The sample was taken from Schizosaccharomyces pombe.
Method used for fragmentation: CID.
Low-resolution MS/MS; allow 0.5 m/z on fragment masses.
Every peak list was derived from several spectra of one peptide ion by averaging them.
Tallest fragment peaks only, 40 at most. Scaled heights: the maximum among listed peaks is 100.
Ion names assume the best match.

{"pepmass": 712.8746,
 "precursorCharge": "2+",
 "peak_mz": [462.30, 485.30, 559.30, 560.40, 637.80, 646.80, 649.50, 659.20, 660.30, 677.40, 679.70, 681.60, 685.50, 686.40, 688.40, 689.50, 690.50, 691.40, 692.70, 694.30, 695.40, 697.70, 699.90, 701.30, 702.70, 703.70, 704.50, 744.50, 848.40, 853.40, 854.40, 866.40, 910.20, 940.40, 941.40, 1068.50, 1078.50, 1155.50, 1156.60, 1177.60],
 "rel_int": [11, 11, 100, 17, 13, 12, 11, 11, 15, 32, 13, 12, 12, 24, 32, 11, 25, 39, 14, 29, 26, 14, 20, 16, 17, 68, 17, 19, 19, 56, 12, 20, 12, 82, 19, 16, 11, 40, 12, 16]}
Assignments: y4 462.30 | y5 559.30 | y7 853.40 | y8 940.40 | y9 1068.50 | y10 1155.50 | b5 485.30 | b8 866.40 | b10 1078.50 | b11 1177.60 | b7-H2O 701.30 | b8-H2O 848.40 | precursor-H2O++ 703.70 | y5 isotope 560.40 | y7 isotope 854.40 | y8 isotope 941.40 | y10 isotope 1156.60
Proposed peptide: LGVSQSFFPDVTK, 99%
Elemental formula: C66H101N15O20 | Calculated mass: 1423.7347 Da | Intensity explained: 55% | Backbone bonds with an ion: 8 of 12 | Source protein: U3 small nucleolar RNA-associated protein 25 (utp25, O74974) | Location: 139-151 | Organism: Schizosaccharomyces pombe